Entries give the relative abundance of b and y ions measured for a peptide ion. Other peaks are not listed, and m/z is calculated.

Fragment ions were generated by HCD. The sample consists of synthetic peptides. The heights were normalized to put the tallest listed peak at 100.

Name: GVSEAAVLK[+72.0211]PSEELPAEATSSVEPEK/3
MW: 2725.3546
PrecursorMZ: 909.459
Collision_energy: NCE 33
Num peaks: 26
147.11 9 y1
157.10 4 b2
244.13 9 b3
276.16 7 y2
373.17 5 b4
373.21 40 y3
444.21 3 b5
502.25 11 y4
515.25 13 b6
601.32 5 y5
614.31 14 b7
622.80 19 y12++
688.35 12 y6
727.40 10 b8
775.38 16 y7
876.43 29 y8
900.43 14 y17++
927.51 23 b9
947.47 24 y9
1000.49 5 y18++
1076.51 21 y10
1147.55 19 y11
1240.64 3 b12
1244.60 100 y12
1369.68 5 b13
1799.85 9 y17

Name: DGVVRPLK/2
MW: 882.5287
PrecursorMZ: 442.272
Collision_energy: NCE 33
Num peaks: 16
147.11 45 y1
173.06 13 b2
257.18 2 y4++
260.20 5 y2
272.12 16 b3
306.71 5 y5++
312.68 2 b6++
356.25 11 y6++
357.25 11 y3
384.76 18 y7++
513.35 29 y4
527.29 13 b5
612.42 100 y5
711.49 16 y6
737.43 14 b7
768.51 5 y7

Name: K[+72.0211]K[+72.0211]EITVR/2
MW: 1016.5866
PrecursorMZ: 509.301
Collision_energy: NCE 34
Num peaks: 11
175.12 18 y1
274.19 5 y2
375.24 20 y3
401.24 17 b2
409.24 2 y6++
488.32 26 y4
530.28 14 b3
617.36 100 y5
643.37 2 b4
744.41 1 b5
817.48 52 y6

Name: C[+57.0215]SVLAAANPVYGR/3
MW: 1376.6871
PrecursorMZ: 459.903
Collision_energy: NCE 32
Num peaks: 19
175.12 18 y1
232.14 11 y2
248.07 6 b2
296.17 38 y5++
347.14 15 b3
353.19 1 y6++
395.20 42 y3
494.27 33 y4
516.29 1 y10++
531.26 8 b5
591.32 100 y5
602.30 12 b6
609.34 16 y12++
673.33 5 b7
705.37 6 y6
776.40 1 y7
787.38 8 b8
847.44 2 y8
918.48 1 y9

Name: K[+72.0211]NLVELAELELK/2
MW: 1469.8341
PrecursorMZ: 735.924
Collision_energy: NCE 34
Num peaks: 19
147.11 12 y1
260.20 19 y2
315.17 100 b2
389.24 14 y3
428.25 69 b3
485.27 2 b8++
502.32 22 y4
527.32 6 b4
631.37 13 y5
656.36 4 b5
702.40 25 y6
769.45 3 b6
815.49 21 y7
840.48 2 b7
944.53 51 y8
969.53 2 b8
1043.60 41 y9
1156.68 28 y10
1270.73 13 y11

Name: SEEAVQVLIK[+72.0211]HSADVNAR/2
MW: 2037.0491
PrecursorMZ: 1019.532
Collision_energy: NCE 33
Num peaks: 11
175.12 100 y1
217.08 17 b2
346.12 19 b3
417.16 25 b4
459.27 13 y4
869.42 32 y8
1069.54 45 y9
1182.62 14 y10
1295.71 25 y11
1394.78 20 y12
1522.83 16 y13

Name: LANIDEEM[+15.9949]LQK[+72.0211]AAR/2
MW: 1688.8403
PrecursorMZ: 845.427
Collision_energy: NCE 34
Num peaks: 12
175.12 100 y1
185.13 53 b2
246.16 24 y2
299.17 95 b3
317.19 30 y3
517.31 32 y4
645.37 28 y5
758.45 29 y6
905.49 30 y7
1034.53 25 y8
1163.57 32 y9
1278.60 84 y10

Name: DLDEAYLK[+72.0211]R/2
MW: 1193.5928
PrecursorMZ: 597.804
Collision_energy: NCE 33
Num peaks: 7
175.12 90 y1
229.12 27 b2
375.24 100 y2
488.32 52 y3
651.38 65 y4
722.42 97 y5
851.46 74 y6

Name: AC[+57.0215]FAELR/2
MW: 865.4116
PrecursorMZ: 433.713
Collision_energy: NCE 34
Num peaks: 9
175.12 29 y1
232.08 21 b2
288.20 44 y2
318.18 1 y5++
379.14 4 b3
417.25 9 y3
488.28 48 y4
635.35 100 y5
795.38 7 y6

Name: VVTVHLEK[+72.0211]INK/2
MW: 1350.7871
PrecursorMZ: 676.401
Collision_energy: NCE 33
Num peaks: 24
147.11 26 y1
199.14 57 b2
261.16 46 y2
300.19 49 b3
374.24 15 y3
399.26 2 b4
477.27 90 y7++
489.78 2 b8++
526.81 15 y8++
536.32 21 b5
574.36 20 y4
577.33 37 y9++
626.87 22 y10++
649.40 17 b6
703.40 40 y5
778.45 21 b7
816.48 63 y6
953.54 100 y7
978.56 33 b8
1052.61 23 y8
1091.65 16 b9
1153.66 56 y9
1205.69 7 b10
1252.73 3 y10

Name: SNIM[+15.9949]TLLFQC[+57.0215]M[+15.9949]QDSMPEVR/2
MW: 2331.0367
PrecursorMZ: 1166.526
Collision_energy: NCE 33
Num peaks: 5
175.12 100 y1
202.08 65 b2
274.19 30 y2
315.17 43 b3
500.28 60 y4

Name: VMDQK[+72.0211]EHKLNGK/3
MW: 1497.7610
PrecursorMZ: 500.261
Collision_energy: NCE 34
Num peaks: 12
147.11 22 y1
204.13 100 y2
318.18 7 y3
431.26 6 y4
513.29 4 y8++
577.32 11 y9++
634.83 27 y10++
676.84 8 b11++
696.42 6 y6
700.35 17 y11++
825.46 9 y7
1068.51 8 b8

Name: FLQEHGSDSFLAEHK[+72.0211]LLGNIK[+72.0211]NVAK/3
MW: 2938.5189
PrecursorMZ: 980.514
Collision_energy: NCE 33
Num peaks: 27
147.11 63 y1
218.15 51 y2
261.16 25 b2
317.22 22 y3
389.22 43 b3
431.26 55 y4
631.38 16 y5
655.32 40 b5
712.34 21 b6
739.94 18 y12++
799.87 30 b14++
899.92 84 b15++
915.53 100 y8
956.47 40 b16++
1013.01 32 b17++
1028.61 68 y9
1098.54 55 b19++
1141.69 74 y10
1143.11 64 y20++
1148.50 29 b10
1155.08 37 b20++
1211.64 26 y21++
1261.58 26 b11
1312.16 29 b22++
1332.62 43 b12
1341.81 36 y11
1461.66 66 b13